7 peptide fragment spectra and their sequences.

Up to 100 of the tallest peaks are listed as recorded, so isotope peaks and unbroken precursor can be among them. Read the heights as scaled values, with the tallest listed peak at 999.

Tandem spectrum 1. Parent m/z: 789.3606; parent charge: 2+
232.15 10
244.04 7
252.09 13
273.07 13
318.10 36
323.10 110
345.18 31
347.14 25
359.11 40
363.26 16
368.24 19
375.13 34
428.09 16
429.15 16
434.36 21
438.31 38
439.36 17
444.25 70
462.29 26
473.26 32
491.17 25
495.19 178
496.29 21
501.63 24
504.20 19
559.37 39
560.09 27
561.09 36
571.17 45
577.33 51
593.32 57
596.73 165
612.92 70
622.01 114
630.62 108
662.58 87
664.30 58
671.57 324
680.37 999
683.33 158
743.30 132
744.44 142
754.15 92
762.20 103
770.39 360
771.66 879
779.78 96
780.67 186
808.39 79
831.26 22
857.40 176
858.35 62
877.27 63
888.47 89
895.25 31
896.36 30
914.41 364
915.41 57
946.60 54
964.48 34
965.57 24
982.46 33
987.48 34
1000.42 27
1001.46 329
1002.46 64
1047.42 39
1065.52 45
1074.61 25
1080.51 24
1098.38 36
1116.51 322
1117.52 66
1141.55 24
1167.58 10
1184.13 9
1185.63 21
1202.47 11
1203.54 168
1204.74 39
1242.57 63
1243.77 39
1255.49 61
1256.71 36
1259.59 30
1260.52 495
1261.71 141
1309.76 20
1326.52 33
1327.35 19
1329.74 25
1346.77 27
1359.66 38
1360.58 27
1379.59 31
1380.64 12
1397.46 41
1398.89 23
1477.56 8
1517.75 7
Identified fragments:
* 323.10 = y3
* 438.31 = y4
* 495.19 = y5
* 683.33 = y7
* 770.39 = y8
* 857.40 = y9
* 914.41 = y10
* 1001.46 = y11
* 1116.51 = y12
* 1203.54 = y13
* 1260.52 = y14
* 630.62 = y14 2+
* 1359.66 = y15
* 680.37 = y15 2+
* 754.15 = y16 2+
* 318.10 = b3
* 375.13 = b4
* 462.29 = b5
* 577.33 = b6
* 664.30 = b7
* 808.39 = b9
* 895.25 = b10
* 982.46 = b11
* 1255.49 = b14
* 1326.52 = b15
* 1397.46 = b16
* 1098.38 = y12-H2O
* 1242.57 = y14-H2O
* 622.01 = y14-H2O 2+
* 671.57 = y15-H2O 2+
* 444.25 = b5-H2O
* 877.27 = b10-H2O
* 964.48 = b11-H2O
* 1065.52 = b12-H2O
* 1379.59 = b16-H2O
* 347.14 = a4
* 780.67 = precursor-H2O 2+
* 496.29 = y5 M+1
* 858.35 = y9 M+1
* 915.41 = y10 M+1
* 965.57 = b11-H2O M+1
* 1002.46 = y11 M+1
* 1117.52 = y12 M+1
* 1261.71 = y14 M+1
* 1327.35 = b15 M+1
* 1360.58 = y15 M+1
* 1380.64 = b16-H2O M+1
Top candidate: AFVGSDSGSSSTGDAAR(+6) (firm, 99%)
Modified residues: a heavy SILAC label on R17; Molecular formula: C56[13C]6H98N20O28; Neutral mass: 1576.707 Da; Residues the ladder does not order: none

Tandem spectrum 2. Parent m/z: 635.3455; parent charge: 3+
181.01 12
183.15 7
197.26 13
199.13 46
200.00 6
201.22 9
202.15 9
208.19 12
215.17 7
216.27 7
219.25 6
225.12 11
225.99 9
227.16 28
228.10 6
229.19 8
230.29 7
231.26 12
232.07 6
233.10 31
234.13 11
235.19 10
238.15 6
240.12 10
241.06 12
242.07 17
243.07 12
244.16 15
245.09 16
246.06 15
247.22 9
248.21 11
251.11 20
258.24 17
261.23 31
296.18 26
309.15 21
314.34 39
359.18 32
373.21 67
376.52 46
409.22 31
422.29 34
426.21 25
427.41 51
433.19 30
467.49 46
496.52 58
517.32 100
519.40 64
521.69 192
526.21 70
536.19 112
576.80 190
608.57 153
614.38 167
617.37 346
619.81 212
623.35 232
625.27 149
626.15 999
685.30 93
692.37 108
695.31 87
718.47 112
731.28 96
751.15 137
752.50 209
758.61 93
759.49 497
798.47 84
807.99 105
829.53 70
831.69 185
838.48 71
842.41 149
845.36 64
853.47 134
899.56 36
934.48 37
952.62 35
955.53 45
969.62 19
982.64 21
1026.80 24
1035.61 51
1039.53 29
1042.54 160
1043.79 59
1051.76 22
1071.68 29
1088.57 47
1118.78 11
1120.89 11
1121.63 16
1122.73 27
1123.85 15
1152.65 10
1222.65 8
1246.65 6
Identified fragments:
* 426.21 = y4
* 853.47 = y8
* 427.41 = y8 2+
* 1039.53 = y10
* 1051.76 = b9
* 842.41 = b15 2+
* 409.22 = y4-NH3
* 517.32 = b9-H2O 2+
* 759.49 = b14-H2O 2+
* 576.80 = y11 2+ or b10 2+
* 625.27 = b11 2+ or a5
* 752.50 = y7 or b6
Top candidate: K(+4)VYEEVLSVTPNDGFAK(+4) (good, 95%)
Modified residues: a SILAC label on K1 and a SILAC label on K17; Molecular formula: C86H126[2H]8N20O28; Neutral mass: 1903.015 Da; Residues the ladder does not order: K1-L7, S8-V9, T10-D13, G14-F15, A16-K17

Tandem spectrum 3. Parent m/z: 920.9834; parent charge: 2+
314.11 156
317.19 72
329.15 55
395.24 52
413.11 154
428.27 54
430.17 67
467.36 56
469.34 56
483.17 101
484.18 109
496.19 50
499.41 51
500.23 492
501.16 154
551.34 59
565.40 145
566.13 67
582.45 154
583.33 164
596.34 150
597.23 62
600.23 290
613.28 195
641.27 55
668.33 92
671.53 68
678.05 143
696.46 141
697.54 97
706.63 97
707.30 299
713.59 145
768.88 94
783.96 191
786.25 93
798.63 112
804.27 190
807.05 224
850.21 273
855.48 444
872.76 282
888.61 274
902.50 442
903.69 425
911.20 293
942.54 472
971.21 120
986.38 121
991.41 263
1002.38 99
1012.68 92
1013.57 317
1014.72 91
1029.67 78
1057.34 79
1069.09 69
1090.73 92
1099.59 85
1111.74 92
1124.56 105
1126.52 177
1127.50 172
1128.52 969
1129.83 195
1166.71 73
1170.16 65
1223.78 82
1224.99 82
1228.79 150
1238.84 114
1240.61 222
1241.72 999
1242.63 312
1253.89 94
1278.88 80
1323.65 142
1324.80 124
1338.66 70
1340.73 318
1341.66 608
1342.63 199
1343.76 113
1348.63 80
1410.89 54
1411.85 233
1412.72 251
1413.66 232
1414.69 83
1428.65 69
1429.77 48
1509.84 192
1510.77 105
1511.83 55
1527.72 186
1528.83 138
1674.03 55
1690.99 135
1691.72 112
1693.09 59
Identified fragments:
* 314.11 = y2
* 500.23 = y4
* 613.28 = y5
* 855.48 = y7
* 942.54 = y8
* 1013.57 = y9
* 1128.52 = y10
* 1241.72 = y11
* 1340.73 = y12
* 1411.85 = y13
* 706.63 = y13 2+
* 317.19 = b3
* 430.17 = b4
* 600.23 = b6
* 986.38 = b10
* 1341.66 = b13
* 1428.65 = b14
* 1527.72 = b15
* 395.24 = y3-H2O
* 596.34 = y5-NH3
* 413.11 = b4-NH3
* 483.17 = b5-H2O
* 484.18 = b5-NH3
* 583.33 = b6-NH3
* 1323.65 = b13-H2O
* 1509.84 = b15-H2O
* 597.23 = y5-NH3 M+1
* 1014.72 = y9 M+1
* 1242.63 = y11 M+1
* 1324.80 = b13-H2O M+1
* 1342.63 = b13 M+1
* 1412.72 = y13 M+1
* 1429.77 = b14 M+1
* 1528.83 = b15 M+1
Top candidate: SNDLAVLDASNQISVYK(+4) (firm, 99%)
Modified residues: a SILAC label on K17; Molecular formula: C79H125[2H]4N21O29; Neutral mass: 1839.952 Da; Residues the ladder does not order: S1-D3, N11-Q12, Y16-K17

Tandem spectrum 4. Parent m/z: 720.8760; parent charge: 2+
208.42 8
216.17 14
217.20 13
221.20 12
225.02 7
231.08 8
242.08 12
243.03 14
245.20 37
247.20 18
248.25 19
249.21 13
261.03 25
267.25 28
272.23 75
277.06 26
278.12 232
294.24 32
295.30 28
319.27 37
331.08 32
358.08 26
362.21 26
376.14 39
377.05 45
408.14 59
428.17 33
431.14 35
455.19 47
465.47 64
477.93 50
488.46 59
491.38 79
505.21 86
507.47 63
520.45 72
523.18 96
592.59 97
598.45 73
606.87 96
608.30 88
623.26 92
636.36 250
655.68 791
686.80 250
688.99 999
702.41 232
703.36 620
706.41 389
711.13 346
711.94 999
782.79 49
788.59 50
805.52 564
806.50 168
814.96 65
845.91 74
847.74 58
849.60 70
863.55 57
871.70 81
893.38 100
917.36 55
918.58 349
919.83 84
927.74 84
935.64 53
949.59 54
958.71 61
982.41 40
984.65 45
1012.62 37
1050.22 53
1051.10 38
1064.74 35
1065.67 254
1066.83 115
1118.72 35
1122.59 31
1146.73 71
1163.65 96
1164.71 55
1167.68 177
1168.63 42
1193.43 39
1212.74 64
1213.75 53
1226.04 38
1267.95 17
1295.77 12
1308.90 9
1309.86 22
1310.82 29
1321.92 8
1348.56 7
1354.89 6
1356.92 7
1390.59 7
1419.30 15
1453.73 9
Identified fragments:
* 278.12 = y2
* 491.38 = y4
* 592.59 = y5
* 706.41 = y6
* 805.52 = y7
* 918.58 = y8
* 1065.67 = y9
* 1212.74 = y10
* 606.87 = y10 2+
* 1309.86 = y11
* 655.68 = y11 2+
* 376.14 = b3
* 523.18 = b4
* 636.36 = b5
* 1163.65 = b10
* 358.08 = b3-H2O
* 505.21 = b4-H2O
* 608.30 = a5
* 711.94 = precursor-H2O 2+
* 806.50 = y7 M+1
* 1066.83 = y9 M+1
* 1164.71 = b10 M+1
* 1213.75 = y10 M+1
Top candidate: MPM(ox)FIVNTNVPR(+6) (firm, 98%)
Modified residues: oxidation on M3 and a heavy SILAC label on R12; Molecular formula: C57[13C]6H103N17O17S2; Neutral mass: 1439.737 Da; Residues the ladder does not order: N9-V10, P11-R12

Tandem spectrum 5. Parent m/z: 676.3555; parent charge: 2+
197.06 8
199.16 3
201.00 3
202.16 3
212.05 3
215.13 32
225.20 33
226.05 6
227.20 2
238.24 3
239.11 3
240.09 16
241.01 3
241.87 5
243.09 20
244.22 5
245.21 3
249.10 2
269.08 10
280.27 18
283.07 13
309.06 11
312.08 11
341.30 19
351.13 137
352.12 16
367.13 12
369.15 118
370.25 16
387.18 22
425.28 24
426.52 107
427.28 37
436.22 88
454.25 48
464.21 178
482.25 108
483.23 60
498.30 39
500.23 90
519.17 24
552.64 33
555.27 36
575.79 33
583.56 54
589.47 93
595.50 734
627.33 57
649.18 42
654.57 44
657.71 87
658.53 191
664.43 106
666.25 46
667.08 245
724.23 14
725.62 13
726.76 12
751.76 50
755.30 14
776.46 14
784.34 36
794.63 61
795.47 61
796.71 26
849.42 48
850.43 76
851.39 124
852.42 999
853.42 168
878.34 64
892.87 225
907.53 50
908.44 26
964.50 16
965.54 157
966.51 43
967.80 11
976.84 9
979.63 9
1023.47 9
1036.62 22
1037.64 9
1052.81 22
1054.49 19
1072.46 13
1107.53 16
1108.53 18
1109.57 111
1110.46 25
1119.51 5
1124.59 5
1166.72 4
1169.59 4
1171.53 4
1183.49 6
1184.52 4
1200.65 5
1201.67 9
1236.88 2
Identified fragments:
* 427.28 = y3
* 498.30 = y4
* 627.33 = y5
* 852.42 = y7
* 965.54 = y8
* 1109.57 = y10
* 555.27 = y10 2+
* 243.09 = b2
* 387.18 = b4
* 500.23 = b5
* 225.20 = b2-H2O
* 369.15 = b4-H2O
* 482.25 = b5-H2O
* 907.53 = b9-H2O
* 215.13 = a2
* 370.25 = b4-H2O M+1
* 853.42 = y7 M+1
* 966.51 = y8 M+1
* 1110.46 = y10 M+1
Top candidate: ELGSLPQEAFEK(+4) (firm, 99%)
Modified residues: a SILAC label on K12; Molecular formula: C60H90[2H]4N14O21; Neutral mass: 1350.696 Da; Residues the ladder does not order: E1-L2, G3-S4, P6-Q7, F10-K12

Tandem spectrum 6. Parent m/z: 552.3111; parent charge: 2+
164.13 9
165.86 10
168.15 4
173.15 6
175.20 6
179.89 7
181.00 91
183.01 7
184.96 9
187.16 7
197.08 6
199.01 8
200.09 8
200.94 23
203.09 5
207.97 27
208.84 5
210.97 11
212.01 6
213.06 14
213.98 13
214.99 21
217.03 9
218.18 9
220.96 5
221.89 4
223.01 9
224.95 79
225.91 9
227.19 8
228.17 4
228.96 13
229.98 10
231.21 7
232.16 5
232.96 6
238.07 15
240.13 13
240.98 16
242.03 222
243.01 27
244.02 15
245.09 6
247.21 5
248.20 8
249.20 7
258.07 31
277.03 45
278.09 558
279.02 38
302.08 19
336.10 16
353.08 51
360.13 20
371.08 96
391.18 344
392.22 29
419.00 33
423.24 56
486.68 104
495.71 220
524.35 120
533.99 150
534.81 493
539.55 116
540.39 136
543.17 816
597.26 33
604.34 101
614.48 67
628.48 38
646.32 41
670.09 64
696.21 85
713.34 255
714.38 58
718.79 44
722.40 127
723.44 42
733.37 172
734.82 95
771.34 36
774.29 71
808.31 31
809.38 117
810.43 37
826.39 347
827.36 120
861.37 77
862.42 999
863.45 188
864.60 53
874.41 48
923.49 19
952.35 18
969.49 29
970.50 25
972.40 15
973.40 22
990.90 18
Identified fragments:
* 181.00 = y1
* 278.09 = y2
* 391.18 = y3
* 604.34 = y5
* 733.37 = y6
* 862.42 = y7
* 495.71 = y8 2+
* 242.03 = b2
* 371.08 = b3
* 713.34 = b6
* 826.39 = b7
* 973.40 = y8-NH3
* 486.68 = y8-H2O 2+
* 353.08 = b3-H2O
* 597.26 = b5-NH3
* 696.21 = b6-NH3
* 808.31 = b7-H2O
* 809.38 = b7-NH3
* 543.17 = precursor-H2O 2+
* 392.22 = y3 M+1
* 714.38 = b6 M+1
* 810.43 = b7-NH3 M+1
* 827.36 = b7 M+1
* 863.45 = y7 M+1
Top candidate: IQEENVIPR(+6) (firm, 99%)
Modified residues: a heavy SILAC label on R9; Molecular formula: C41[13C]6H80N14O16; Neutral mass: 1102.608 Da; Residues the ladder does not order: N5-V6

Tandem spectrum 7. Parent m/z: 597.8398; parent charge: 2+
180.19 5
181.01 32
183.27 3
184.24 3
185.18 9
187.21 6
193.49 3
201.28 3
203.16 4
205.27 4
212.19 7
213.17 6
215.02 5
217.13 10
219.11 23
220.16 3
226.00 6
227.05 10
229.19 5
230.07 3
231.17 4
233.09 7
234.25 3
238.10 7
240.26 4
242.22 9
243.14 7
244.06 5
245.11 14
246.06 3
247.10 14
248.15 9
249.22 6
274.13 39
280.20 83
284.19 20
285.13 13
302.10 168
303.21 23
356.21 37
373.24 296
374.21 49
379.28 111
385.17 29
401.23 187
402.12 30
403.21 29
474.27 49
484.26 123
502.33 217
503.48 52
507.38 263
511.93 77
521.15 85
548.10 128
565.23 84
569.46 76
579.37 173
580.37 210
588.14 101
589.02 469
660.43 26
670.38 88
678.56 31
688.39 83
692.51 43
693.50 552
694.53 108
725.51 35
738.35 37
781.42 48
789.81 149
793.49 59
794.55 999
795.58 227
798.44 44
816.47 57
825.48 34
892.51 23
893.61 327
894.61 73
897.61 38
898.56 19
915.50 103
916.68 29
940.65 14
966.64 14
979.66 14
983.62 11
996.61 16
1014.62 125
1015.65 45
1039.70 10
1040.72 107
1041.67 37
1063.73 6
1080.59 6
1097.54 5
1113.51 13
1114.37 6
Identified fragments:
* 280.20 = y2
* 379.28 = y3
* 507.38 = y4
* 693.50 = y5
* 794.55 = y6
* 893.61 = y7
* 1040.72 = y8
* 521.15 = y8 2+
* 569.46 = y9 2+
* 302.10 = b3
* 401.23 = b4
* 502.33 = b5
* 688.39 = b6
* 816.47 = b7
* 915.50 = b8
* 1014.62 = b9
* 484.26 = b5-H2O
* 670.38 = b6-H2O
* 798.44 = b7-H2O
* 897.61 = b8-H2O
* 274.13 = a3
* 373.24 = a4
* 474.27 = a5
* 660.43 = a6
* 589.02 = precursor-H2O 2+
* 402.12 = b4 M+1
* 503.48 = b5 M+1
* 694.53 = y5 M+1
* 795.58 = y6 M+1
* 894.61 = y7 M+1
* 916.68 = b8 M+1
* 1015.65 = b9 M+1
* 1041.67 = y8 M+1
Top candidate: GPFVTWQVVR(+6) (firm, 99%)
Modified residues: a heavy SILAC label on R10; Molecular formula: C51[13C]6H85N15O13; Neutral mass: 1193.665 Da; Residues the ladder does not order: none

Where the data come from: Source organism: Homo sapiens. Affinity purification of GFP-tagged H/ACA RNP proteins (NAF1, NHP2, GAR1) from inducible HEK293 cells with SILAC labelling against control cells without the tagged protein. The aim is to map the interactome and the assembly intermediates of box H/ACA RNPs. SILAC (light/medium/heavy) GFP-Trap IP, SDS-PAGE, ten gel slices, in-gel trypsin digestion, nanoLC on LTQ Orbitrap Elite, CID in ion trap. Digestion enzyme: trypsin. Data acquired on LTQ Orbitrap Elite. Fragment m/z values are accurate only to about 0.5.